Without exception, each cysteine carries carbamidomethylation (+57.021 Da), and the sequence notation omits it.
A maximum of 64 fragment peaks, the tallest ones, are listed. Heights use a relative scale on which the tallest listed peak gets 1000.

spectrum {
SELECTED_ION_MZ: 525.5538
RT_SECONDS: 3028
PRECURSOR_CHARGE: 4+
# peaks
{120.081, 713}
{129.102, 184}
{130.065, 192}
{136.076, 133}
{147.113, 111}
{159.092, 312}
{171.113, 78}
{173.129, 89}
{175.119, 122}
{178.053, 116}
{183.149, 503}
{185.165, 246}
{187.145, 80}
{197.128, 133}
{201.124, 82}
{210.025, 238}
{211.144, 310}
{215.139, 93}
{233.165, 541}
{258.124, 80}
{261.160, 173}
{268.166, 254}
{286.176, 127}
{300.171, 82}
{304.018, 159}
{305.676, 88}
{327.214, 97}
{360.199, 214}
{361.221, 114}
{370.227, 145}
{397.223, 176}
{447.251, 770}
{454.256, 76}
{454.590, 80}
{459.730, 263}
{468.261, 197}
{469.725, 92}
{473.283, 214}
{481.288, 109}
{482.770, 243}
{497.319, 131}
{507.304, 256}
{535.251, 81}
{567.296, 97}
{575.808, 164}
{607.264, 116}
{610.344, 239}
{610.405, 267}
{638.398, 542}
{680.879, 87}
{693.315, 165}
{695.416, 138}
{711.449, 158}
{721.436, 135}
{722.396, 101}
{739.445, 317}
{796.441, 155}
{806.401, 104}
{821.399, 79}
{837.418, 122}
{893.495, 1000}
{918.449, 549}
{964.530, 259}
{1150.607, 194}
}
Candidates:
  RGLPTITPLWAPSVHIGQR | high
PTMs: none | Theoretical neutral mass: 2098.1800 Da | Mass error: +2.9 ppm | Matched intensity: 63% | Protein match: Astacin-like metalloendopeptidase (ASTL, Q6HA08) | Residues: 246-264 | Order not fixed by the main ion series: R1-L3, P4-I6, P8-L9, S13-V14, G17-Q18
Annotation: y8 = 893.495, y8++ = 447.251, b6 = 638.398, internal LP-CO = 183.149, b7 = 739.445, imm. W = 159.092, internal LP = 211.144, a6 = 610.405, y9 = 964.530, b5-H2O = 507.304, internal GLP = 268.166, y9++ = 482.770, y5 = 610.344, y4 = 473.283, y3 = 360.199, internal PLWA = 468.261, y10 = 1150.607, internal PLW = 397.223, y10++ = 575.808, a7 = 711.449, y7 = 796.441, b7++ = 370.227, b7-H2O = 721.436, internal TI-H2O = 197.128, y1 = 175.119, b7-H2O++ = 361.221, y13-H2O++ = 722.396, b3 = 327.214, y10-NH3++ = 567.296, internal TI = 215.139, y5++ = 305.676, y12++ = 680.879, internal LW = 300.171, internal WA = 258.124, y12+++ 13C = 454.590, internal TI-CO = 187.145, internal GL = 171.113, y12+++ = 454.256

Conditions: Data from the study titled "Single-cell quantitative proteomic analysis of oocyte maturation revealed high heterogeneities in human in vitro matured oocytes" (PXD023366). Source organism: Homo sapiens. Recorded for this sample: material: oocyte (single cell); time: metaphase II; treatment: in vitro maturation. Proteins were subjected to digestion with trypsin. The fragmentation method was HCD, and the measurements were made on Q Exactive HF.